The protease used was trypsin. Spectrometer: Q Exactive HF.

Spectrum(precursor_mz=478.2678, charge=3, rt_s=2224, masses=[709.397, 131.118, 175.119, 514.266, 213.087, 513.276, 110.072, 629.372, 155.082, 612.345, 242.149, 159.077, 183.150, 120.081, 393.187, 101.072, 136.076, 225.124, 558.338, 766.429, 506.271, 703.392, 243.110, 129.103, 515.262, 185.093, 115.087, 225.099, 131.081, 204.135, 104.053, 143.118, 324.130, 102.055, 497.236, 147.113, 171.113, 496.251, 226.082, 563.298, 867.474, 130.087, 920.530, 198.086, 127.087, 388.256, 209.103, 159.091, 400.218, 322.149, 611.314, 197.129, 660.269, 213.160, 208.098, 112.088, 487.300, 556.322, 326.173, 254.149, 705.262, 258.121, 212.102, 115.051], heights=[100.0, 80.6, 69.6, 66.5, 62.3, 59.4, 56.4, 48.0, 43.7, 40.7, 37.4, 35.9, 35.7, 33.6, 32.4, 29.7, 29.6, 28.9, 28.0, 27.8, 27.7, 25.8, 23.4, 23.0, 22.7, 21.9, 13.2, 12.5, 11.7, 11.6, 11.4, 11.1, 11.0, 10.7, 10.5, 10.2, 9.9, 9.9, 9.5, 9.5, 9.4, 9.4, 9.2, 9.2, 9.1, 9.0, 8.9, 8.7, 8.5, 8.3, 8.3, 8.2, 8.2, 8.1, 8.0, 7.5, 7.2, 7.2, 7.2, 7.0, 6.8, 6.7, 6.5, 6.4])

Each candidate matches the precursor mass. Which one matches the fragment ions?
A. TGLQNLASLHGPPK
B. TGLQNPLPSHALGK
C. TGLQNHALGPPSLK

B; TGLQNPLPSHALGK.

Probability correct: 99%
Fragment annotation:
- 101.07: Imm-Q
- 110.07: Imm-H
- 129.10: y1-H2O
- 130.09: y1-NH3
- 131.08: a2
- 147.11: y1
- 159.08: b2
- 204.14: y2
- 242.15: int ALG
- 254.15: b3-H2O
- 322.15: int PSH
- 388.26: y4
- 393.19: int PSHA
- 400.22: b4
- 496.25: b5-H2O
- 497.24: b5-NH3
- 506.27: int PSHAL
- 514.27: b5
- 563.30: int PSHALG
- 611.31: b6
- 612.35: y6
- 709.40: y7